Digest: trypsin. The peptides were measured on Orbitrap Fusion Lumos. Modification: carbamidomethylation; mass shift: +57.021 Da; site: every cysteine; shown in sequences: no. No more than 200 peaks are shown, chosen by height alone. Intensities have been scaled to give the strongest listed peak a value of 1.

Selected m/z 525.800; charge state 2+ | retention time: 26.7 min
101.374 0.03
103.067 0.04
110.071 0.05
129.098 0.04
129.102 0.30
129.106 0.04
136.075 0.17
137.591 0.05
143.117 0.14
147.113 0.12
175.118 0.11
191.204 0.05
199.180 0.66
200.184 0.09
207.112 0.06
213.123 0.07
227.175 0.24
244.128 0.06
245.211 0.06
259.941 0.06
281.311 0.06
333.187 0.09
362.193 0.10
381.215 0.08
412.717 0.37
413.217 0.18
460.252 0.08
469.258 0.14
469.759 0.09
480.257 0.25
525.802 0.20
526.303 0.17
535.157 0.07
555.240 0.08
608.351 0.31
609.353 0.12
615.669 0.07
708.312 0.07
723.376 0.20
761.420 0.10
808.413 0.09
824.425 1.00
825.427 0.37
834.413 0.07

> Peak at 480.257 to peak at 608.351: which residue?
Gap: 128.094 | Match: lysine (K) | Residue mass: 128.095

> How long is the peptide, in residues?
The peptide is 9 residues long.

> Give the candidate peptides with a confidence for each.
* IITDKFTGR | 0.99

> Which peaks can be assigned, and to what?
{"175.118": "y1", "333.187": "y3", "480.257": "y4", "608.351": "y5", "723.376": "y6", "362.193": "y6^2", "824.425": "y7", "412.717": "y7^2", "469.258": "y8^2", "227.175": "b2", "460.252": "y8-H2O^2", "199.180": "a2", "525.802": "p^2", "244.128": "internal DK", "200.184": "a2 isotope", "413.217": "y7^2 isotope", "469.759": "y8^2 isotope", "526.303": "p^2 isotope", "609.353": "y5 isotope", "825.427": "y7 isotope"}

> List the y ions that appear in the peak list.
y1, y3, y4, y5, y6, y7 and y8.

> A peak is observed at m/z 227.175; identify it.
m/z 227.175: b2, the first 2 residues (II), charge 1+.

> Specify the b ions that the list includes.
b2.